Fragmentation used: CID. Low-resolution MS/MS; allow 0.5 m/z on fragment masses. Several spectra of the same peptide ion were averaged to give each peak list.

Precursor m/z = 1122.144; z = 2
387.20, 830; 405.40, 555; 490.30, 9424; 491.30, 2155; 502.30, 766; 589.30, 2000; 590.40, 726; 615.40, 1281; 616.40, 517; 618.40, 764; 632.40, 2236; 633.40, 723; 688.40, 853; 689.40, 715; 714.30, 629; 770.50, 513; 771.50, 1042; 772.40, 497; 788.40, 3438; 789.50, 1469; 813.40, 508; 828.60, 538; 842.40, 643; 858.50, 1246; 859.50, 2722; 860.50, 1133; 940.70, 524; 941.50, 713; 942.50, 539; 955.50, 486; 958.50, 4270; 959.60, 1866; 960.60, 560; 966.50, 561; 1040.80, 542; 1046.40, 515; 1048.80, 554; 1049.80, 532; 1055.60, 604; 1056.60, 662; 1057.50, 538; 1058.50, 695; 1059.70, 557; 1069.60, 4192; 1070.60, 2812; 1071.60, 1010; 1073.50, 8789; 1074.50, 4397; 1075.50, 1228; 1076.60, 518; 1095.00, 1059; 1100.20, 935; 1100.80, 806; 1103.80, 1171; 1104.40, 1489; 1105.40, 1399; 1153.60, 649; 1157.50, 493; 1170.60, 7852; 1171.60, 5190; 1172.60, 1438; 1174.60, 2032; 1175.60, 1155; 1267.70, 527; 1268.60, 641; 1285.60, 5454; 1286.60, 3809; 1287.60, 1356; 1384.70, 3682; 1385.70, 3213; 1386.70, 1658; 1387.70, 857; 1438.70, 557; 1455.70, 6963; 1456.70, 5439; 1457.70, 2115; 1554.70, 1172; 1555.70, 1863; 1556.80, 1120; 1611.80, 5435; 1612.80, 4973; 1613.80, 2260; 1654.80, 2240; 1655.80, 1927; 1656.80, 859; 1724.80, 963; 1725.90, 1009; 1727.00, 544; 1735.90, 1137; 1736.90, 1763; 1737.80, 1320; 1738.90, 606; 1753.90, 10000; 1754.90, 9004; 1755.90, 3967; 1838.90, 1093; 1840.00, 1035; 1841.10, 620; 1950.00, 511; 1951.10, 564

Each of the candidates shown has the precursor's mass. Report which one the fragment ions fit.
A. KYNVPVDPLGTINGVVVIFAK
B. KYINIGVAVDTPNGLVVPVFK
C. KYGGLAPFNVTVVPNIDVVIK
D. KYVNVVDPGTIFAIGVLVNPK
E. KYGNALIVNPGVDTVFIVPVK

Chosen: B (KYINIGVAVDTPNGLVVPVFK). Matched ions (b and y): 6 for A, 27 for B, 5 for C, 8 for D and 6 for E.

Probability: 0.99
Interpreted peaks: b17 (1753.90), y4 (490.30), b17 isotope (1754.90), b10 (1073.50), y11 (1170.60), y14 (1455.70), y12 (1285.60), y14 isotope (1456.70), y16 (1611.80), y11 isotope (1171.60), y16 isotope (1612.80), b10 isotope (1074.50), b9 (958.50), y10 (1069.60), y12 isotope (1286.60), y13 (1384.70), b7 (788.40), y10 isotope (1070.60), b8 (859.50), b16 (1654.80), b5 (632.40), y4 isotope (491.30), b11 (1174.60), y5 (589.30), b16 isotope (1655.80), b9 isotope (959.60), b15 (1555.70), b17-NH3 (1736.90), b7 isotope (789.50), b17-NH3 isotope (1737.80), b5-NH3 (615.40), y8 (858.50), y15 (1554.70), b11 isotope (1175.60), b17-H2O (1735.90), b8 isotope (860.50), b15 isotope (1556.80), y18 (1838.90), b7-NH3 (771.50), y18 isotope (1840.00), y17 isotope (1725.90), y17 (1724.80), y6 (688.40), b3-H2O (387.20), b4-NH3 (502.30), y5 isotope (590.40), b5 isotope (633.40), b9-NH3 (941.50), b10-NH3 (1056.60), y11-NH3 (1153.60), b8-NH3 (842.40), y12-NH3 (1268.60), b10-H2O (1055.60), b19 isotope (1951.10), y14-NH3 (1438.70), b9-NH3 isotope (942.50), b10-NH3 isotope (1057.50), y12-H2O (1267.70), b5-NH3 isotope (616.40), b7-H2O (770.50), b19 (1950.00), b7-NH3 isotope (772.40), b11-NH3 (1157.50), y9-NH3 (955.50)